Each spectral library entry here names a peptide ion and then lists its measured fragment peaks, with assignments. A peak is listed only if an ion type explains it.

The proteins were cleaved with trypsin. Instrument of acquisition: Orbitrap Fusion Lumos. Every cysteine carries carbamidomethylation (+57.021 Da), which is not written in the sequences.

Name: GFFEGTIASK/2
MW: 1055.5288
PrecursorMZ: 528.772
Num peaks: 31
120.081 100 F immonium
129.102 3 y1-H2O+
130.086 2 y1-NH3+
147.113 5 y1+
177.102 83 a2+
205.097 19 b2+
216.134 3 y2-H2O+
234.145 14 y2+
249.123 20 FE-CO internal
254.149 5 GTI-H2O internal
270.108 2 EGT-H2O internal
272.160 3 GTI internal
277.118 19 FE internal
287.171 2 y3-H2O+
288.118 2 EGT internal
305.181 22 y3+
334.139 4 FEG internal
343.197 4 GTIA internal
352.165 6 b3+
373.208 1 TIAS internal
401.205 1 EGTI internal
417.720 2 y8-H2O++
418.267 8 y4+
435.188 4 FEGT internal
519.313 4 y5+
558.324 6 y6-H2O+
576.334 74 y6+
687.365 15 y7-H2O+
705.376 56 y7+
834.435 5 y8-H2O+
852.445 66 y8+
Match probability: 99%

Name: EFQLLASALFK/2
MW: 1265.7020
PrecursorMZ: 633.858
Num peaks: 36
101.071 33 Q immonium
102.054 3 a1+
120.081 32 F immonium
129.101 5 y1-H2O+
130.085 4 y1-NH3+
147.113 13 y1+
157.133 2 LA-CO internal
185.128 3 LA internal
199.179 3 LL-CO internal
212.103 8 ASA-H2O internal
214.153 4 QL-CO internal
227.174 3 LL internal
230.112 3 ASA internal
242.150 7 QL internal
249.123 46 a2+
259.107 39 b2-H2O+
276.133 20 FQ internal
277.114 7 b2+
294.180 37 y2+
343.196 17 LASA internal
355.232 4 QLL internal
387.165 100 b3-H2O+
405.176 27 b3+
407.264 19 y3+
419.230 3 SALF internal
478.306 13 y4+
490.265 5 a4+
500.248 16 b4-H2O+
518.262 5 b4+
565.332 41 y5+
613.334 3 b5-H2O+
636.370 88 y6+
749.453 91 y7+
862.537 60 y8+
972.584 20 y9-H2O+
990.600 17 y9+
Match probability: 99%

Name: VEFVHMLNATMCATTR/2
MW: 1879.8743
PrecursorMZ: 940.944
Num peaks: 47
110.071 37 H immonium
112.087 1 R-NH3 immonium
120.080 13 F immonium
133.043 1 C(cam) immonium
158.092 2 y1-NH3+
175.118 9 y1+
201.123 11 a2+
209.139 3 VH-CO internal
219.149 7 FV-CO internal
229.118 56 b2+
237.134 10 VH internal
241.111 5 HM-CO internal
247.144 2 FV internal
269.106 17 HM internal
276.166 3 y2+
277.119 3 EF internal
358.176 2 b3-H2O+
368.173 6 VHM internal
376.185 35 b3+
377.217 2 y3+
382.191 3 HML internal
384.200 11 FVH internal
475.252 6 b4+
481.260 2 VHML internal
496.236 2 HMLN internal
513.247 6 EFVH internal
515.242 3 FVHM internal
584.319 20 a5+
591.257 3 y5-NH3+
608.277 6 y5+
612.313 28 b5+
695.305 3 y12-NH3++
739.322 12 y6+
743.352 19 b6+
753.352 2 y13++
826.885 2 y14++
840.371 19 y7+
856.441 4 b7+
911.405 25 y8+
1008.422 4 y9-NH3+
1025.448 64 y9+
1041.510 2 b9+
1120.511 9 y10-H2O+
1138.531 100 y10+
1269.571 98 y11+
1389.601 6 y12-NH3+
1406.629 93 y12+
Match probability: 99%

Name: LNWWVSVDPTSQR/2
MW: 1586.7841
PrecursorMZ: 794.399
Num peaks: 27
159.091 31 W immonium
171.112 1 PT-CO internal
175.119 5 y1+
199.107 1 PT internal
200.138 1 a2+
211.107 2 b2-NH3+
228.134 20 b2+
273.133 3 NW-CO internal
286.152 3 y2-NH3+
301.128 3 NW internal
303.174 1 y2+
345.169 7 WW-CO internal
373.164 9 WW internal
397.184 1 b3-NH3+
414.212 16 b3+
487.206 5 NWW internal
491.257 1 y4+
570.296 3 y5-H2O+
571.285 8 y5-NH3+
588.308 100 y5+
600.296 2 b4+
703.333 12 y6+
802.397 7 y7+
889.435 49 y8+
988.503 37 y9+
1157.566 1 y10-NH3+
1174.583 20 y10+
Match probability: 99%

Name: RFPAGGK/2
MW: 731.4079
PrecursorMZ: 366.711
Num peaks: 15
129.102 100 y1-H2O+
130.086 54 y1-NH3+
147.113 26 y1+
186.124 15 y2-H2O+
204.134 22 y2+
261.155 15 y3+
276.181 16 a2+
304.177 42 b2+
429.242 11 y5+
444.271 26 a4+
472.264 19 b4+
501.294 26 a5+
529.286 51 b5+
558.311 45 a6+
586.306 35 b6+
Match probability: 98%

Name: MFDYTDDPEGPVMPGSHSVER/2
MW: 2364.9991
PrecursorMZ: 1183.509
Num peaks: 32
104.052 6 M immonium
110.070 2 H immonium
136.075 6 Y immonium
175.118 8 y1+
227.103 4 PE internal
254.150 3 GPV internal
263.101 5 FD internal
265.118 2 YT internal
279.115 7 b2+
284.125 5 PEG internal
332.109 9 TDD internal
362.134 4 DYT-H2O internal
380.142 4 DYT internal
394.142 35 b3+
403.228 3 y3+
480.247 4 PEGPV internal
490.259 8 y4+
611.286 3 PEGPVM internal
739.855 9 y14++
771.372 5 y7+
850.416 3 y8-H2O+
851.398 7 y8-NH3+
868.425 100 y8+
870.289 4 b7-H2O+
999.465 30 y9+
1195.583 31 y11+
1235.568 3 y12-NH3+
1252.614 13 y12+
1381.650 11 y13+
1460.700 3 y14-H2O+
1478.704 54 y14+
1593.715 4 y15+
Match probability: 99%